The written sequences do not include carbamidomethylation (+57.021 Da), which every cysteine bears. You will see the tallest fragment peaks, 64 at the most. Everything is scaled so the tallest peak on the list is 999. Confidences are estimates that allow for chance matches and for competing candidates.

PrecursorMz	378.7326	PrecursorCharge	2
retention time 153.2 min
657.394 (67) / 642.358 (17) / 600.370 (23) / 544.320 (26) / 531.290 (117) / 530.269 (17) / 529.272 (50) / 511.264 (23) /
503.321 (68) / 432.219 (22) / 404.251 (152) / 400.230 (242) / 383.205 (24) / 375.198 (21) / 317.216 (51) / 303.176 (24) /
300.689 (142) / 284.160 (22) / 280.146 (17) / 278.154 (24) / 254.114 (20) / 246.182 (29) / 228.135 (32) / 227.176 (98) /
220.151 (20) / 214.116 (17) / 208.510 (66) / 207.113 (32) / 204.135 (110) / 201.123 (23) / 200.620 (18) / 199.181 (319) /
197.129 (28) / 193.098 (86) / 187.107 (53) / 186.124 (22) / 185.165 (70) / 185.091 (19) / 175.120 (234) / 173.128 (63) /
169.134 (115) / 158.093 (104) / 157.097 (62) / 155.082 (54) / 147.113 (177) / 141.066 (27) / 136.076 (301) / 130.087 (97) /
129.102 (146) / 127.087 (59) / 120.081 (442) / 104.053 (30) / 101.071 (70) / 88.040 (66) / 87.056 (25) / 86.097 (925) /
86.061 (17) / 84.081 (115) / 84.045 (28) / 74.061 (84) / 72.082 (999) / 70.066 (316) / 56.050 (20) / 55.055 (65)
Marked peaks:
147.113  y1 +K
204.135  y2 +G
317.216  y3 +L
404.251  y4 +S
503.321  y5 +V
600.370  y6 +P
300.689  y6^2
657.394  y7 +G
157.097  b2 +VG
130.087  y1-NH3
186.124  y2-H2O
187.107  y2-NH3
129.102  a2
127.087  GP-CO internal
155.082  GP internal
169.134  PV-CO internal
173.128  SL-CO internal
197.129  PV internal
201.123  SL internal
284.160  PVS internal
70.066  imm(P)
72.082  imm(V)
84.081  imm(K-NH3)
86.097  imm(L/I)
Best hit: VGPVSLGK (firm)
PTMs: none; Backbone bonds with an ion: 7 of 7; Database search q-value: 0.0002; Protein match: G protein-regulated inducer of neurite outgrowth C-terminal domain-containing protein (GPRIN1, A0ABI7ZHQ7); Location: 377-384; Species: Felis catus; Residues the ladder does not order: none

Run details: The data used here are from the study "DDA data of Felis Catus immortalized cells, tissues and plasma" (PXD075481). The sample under study is from Felis catus. Conditions of this sample: material: brain tissue; health: healthy. Cleaved with trypsin. Setup: Q Exactive HF, HCD.